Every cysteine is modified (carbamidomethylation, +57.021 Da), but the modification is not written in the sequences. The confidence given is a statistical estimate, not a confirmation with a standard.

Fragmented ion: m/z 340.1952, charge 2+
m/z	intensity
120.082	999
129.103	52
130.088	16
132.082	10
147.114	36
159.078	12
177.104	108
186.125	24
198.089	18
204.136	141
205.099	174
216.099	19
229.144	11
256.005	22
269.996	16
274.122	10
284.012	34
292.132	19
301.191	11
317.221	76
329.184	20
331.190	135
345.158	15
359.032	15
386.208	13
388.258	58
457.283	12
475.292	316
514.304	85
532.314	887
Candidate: FGSALGK (99%)
PTMs: none; Formula: C31H50N8O9; Precursor mass error: +8.5 ppm; Explained intensity: 96%; Bonds covered: 6 of 6; Organism: Homo sapiens; Neutral mass: 678.376 Da; Stretches of unproven order: none
Fragment matches:
- 120.082: imm. F
- 129.103: y1-H2O
- 130.088: y1-NH3
- 147.114: y1
- 159.078: int. SA
- 177.104: a2
- 186.125: y2-H2O
- 198.089: int. GSA-H2O
- 204.136: y2
- 205.099: b2
- 216.099: int. GSA
- 229.144: y5-H2O²⁺
- 274.122: b3-H2O
- 292.132: b3
- 317.221: y3
- 329.184: int. GSAL
- 331.190: precursor-H2O²⁺
- 345.158: b4-H2O
- 388.258: y4
- 457.283: y5-H2O
- 475.292: y5
- 514.304: y6-H2O
- 532.314: y6

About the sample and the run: Taxonomy: Homo sapiens. Digest: trypsin. Acquired with HCD fragmentation.